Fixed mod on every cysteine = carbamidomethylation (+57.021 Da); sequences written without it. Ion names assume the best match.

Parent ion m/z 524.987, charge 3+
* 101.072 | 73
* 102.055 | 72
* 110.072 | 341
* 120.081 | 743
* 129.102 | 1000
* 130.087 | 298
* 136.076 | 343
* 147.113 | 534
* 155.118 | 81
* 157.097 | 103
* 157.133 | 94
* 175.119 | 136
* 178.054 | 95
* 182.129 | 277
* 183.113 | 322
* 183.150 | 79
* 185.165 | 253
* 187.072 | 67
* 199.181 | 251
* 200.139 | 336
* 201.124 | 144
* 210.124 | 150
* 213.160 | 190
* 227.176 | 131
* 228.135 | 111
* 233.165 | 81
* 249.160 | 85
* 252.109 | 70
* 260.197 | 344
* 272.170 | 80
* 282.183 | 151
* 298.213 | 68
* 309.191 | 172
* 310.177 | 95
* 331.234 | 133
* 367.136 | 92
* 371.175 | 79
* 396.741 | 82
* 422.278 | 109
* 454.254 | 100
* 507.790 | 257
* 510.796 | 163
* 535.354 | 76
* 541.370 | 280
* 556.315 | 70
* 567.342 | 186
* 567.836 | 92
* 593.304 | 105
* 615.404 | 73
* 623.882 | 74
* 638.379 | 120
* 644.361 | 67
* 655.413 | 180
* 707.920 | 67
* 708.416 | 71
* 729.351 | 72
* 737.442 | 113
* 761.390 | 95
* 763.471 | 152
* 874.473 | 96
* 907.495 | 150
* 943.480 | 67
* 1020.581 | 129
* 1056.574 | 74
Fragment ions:
129.102 → y1-H2O
147.113 → y1
260.197 → y2
110.072 → H immonium
200.139 → a2
130.087 → y1-NH3
541.370 → y5
507.790 → b9-H2O(2+)
185.165 → internal VI-CO
199.181 → internal II-CO
213.160 → internal VI
567.342 → y10(2+)
655.413 → y6
309.191 → b3-H2O
510.796 → y9(2+)
763.471 → b7-H2O
282.183 → internal PIA
907.495 → y8
210.124 → b2-H2O
331.234 → y3
227.176 → internal II
1020.581 → y9
638.379 → y6-NH3
228.135 → b2
422.278 → b4-H2O
454.254 → y8(2+)
310.177 → b3-NH3
367.136 → internal DHN
396.741 → y7(2+)
535.354 → b5-H2O
623.882 → y11(2+)
101.072 → a1
252.109 → internal HN
556.315 → b10-H2O(2+)
298.213 → internal IAL
Candidates:
1. QVVIILDHNPIALK (99%)
Modified residues: none; Chemical formula: C73H125N19O19; Monoisotopic mass: 1571.9399 Da; Cleavages seen: 11 of 13; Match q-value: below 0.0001; Protein: Kyphoscoliosis peptidase (DPMN_105986, A0A9D4QHZ4); Protein positions: 1099-1112

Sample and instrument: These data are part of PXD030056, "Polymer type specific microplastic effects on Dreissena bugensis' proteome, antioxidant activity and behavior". Organism(s): Dreissena rostriformis bugensis. Sample details: material: digestive gland. Enzymatic digestion was performed using trypsin. MS used: Q Exactive HF-X.